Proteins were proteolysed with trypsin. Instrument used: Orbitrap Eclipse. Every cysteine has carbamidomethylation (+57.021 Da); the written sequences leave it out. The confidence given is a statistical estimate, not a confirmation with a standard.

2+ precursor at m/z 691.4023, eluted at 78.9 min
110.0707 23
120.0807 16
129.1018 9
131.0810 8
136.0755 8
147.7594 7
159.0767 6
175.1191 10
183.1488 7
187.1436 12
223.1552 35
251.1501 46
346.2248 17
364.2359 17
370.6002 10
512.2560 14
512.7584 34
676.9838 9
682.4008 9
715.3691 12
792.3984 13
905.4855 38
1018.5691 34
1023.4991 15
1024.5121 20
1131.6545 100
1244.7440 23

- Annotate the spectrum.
  175.1191 -> y1 +R, 792.3984 -> y6, 905.4855 -> y7 +I, 1018.5691 -> y8 +I, 1131.6545 -> y9 +L, 1244.7440 -> y10 +L, 251.1501 -> b2 +HL, 364.2359 -> b3 +L, 346.2248 -> b3-18, 223.1552 -> a2, 682.4008 -> precursor-18^2, 110.0707 -> imm H, 120.0807 -> imm F

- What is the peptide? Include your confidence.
  1) HLLIINEINFR (prob. 0.99)

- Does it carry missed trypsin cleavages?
  Count: 0.

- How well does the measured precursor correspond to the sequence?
  The theoretical value, m/z 691.4012, yields a relative error of +1.6 ppm.